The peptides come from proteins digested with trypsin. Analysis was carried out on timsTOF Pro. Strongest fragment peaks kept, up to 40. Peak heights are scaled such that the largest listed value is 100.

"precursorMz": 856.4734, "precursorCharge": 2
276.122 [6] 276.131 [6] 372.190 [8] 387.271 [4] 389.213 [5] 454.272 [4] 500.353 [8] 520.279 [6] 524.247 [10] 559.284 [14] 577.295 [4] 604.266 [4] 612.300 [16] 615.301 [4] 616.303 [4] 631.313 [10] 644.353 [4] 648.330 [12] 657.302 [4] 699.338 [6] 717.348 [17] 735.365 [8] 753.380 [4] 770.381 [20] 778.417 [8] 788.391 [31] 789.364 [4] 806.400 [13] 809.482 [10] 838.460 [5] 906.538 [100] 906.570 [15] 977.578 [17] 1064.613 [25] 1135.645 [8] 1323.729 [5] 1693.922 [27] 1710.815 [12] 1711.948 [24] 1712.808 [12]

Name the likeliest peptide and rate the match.
QFLSTASAPPPDLIVR - 0.99

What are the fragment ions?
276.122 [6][n/a] 276.131 [6][b2] 372.190 [8][b3-NH3] 387.271 [4][y3] 389.213 [5][b3] 454.272 [4][n/a] 500.353 [8][y4] 520.279 [6][n/a] 524.247 [10][n/a] 559.284 [14][b5-H2O] 577.295 [4][b5] 604.266 [4][n/a] 612.300 [16][n/a] 615.301 [4][n/a] 616.303 [4][n/a] 631.313 [10][b6-NH3] 644.353 [4][n/a] 648.330 [12][b6] 657.302 [4][n/a] 699.338 [6][n/a] 717.348 [17][b7-H2O] 735.365 [8][b7] 753.380 [4][n/a] 770.381 [20][n/a] 778.417 [8][n/a] 788.391 [31][b8-H2O] 789.364 [4][b8-NH3] 806.400 [13][b8] 809.482 [10][y7] 838.460 [5][n/a] 906.538 [100][y8] 906.570 [15][n/a] 977.578 [17][y9] 1064.613 [25][y10] 1135.645 [8][y11] 1323.729 [5][y13] 1693.922 [27][n/a] 1710.815 [12][n/a] 1711.948 [24][n/a] 1712.808 [12][n/a]

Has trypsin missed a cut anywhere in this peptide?
The peptide contains none.

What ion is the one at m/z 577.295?
That's b5 at m/z 577.295, in other words the first 5 residues (QFLST), charge 1+.

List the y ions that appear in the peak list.
y3, y4, y7, y8, y9, y10, y11 and y13.

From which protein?
Isoprenyl transferase (uppS, Q9A707), residues 183 to 198.